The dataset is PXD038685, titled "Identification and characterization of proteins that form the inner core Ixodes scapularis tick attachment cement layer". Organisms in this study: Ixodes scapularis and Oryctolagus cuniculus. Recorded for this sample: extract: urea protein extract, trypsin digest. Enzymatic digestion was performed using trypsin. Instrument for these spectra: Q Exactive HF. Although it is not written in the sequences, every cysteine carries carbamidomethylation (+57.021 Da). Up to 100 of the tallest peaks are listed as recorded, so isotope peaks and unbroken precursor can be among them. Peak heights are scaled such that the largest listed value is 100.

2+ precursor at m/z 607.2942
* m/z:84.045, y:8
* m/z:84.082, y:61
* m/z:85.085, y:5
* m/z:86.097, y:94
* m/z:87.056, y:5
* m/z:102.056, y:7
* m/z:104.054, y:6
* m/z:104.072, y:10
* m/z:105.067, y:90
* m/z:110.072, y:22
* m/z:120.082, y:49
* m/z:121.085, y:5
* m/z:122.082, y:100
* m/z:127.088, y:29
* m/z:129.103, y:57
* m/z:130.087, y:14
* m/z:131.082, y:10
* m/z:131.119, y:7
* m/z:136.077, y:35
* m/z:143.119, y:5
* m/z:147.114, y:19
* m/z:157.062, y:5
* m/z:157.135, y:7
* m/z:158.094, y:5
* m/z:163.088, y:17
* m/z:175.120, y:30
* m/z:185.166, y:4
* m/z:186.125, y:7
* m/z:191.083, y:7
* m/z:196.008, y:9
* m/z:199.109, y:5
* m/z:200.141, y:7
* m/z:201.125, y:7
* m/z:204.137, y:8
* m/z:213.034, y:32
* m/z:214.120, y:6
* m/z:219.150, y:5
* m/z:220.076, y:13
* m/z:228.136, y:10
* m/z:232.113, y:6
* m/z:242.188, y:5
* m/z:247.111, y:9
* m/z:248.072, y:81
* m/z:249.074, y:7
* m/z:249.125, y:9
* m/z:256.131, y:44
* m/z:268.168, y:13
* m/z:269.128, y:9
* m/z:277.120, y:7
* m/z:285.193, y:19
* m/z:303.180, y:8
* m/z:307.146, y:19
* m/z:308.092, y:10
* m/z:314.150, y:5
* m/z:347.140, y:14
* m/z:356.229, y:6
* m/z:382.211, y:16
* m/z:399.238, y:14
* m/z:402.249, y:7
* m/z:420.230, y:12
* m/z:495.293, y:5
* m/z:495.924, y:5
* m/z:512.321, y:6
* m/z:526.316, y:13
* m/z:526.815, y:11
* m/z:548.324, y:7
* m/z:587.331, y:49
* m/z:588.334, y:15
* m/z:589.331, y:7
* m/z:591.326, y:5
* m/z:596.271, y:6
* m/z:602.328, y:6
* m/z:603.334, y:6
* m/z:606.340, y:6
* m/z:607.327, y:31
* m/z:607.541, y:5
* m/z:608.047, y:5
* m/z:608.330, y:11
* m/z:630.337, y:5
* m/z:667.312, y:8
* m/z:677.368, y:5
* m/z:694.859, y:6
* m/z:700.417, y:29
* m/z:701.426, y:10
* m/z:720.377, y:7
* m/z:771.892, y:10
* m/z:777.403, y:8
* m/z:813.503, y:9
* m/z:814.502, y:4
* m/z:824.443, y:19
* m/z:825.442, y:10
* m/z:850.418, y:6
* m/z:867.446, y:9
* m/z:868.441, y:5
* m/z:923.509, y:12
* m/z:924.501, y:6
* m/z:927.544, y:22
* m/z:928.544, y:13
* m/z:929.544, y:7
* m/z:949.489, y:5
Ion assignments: 86.097 (imm. L/I) | 248.072 (b2) | 84.082 (imm. K-17) | 129.103 (y1-18) | 120.082 (imm. F) | 307.146 (y2) | 147.114 (y1) | 347.140 (b3) | 130.087 (y1-17) | 220.076 (a2) | 420.230 (y3) | 867.446 (y6) | 84.045 (imm. E-18) | 102.056 (imm. E) | 249.074 (b2+i) | 720.377 (y5) | 850.418 (y6-17) | 121.085 (imm. F+i) | 85.085 (imm. K-17+i) | 949.489 (y7-17)
Putative peptide: SCVFEK(carb)LCK, probability 0.90
Chemical formula: C51H84N14O16S2; Protein match: Antimicrobial peptide microplusin (ISCW002113, B7PCF6); Precursor neutral mass: 1212.574 Da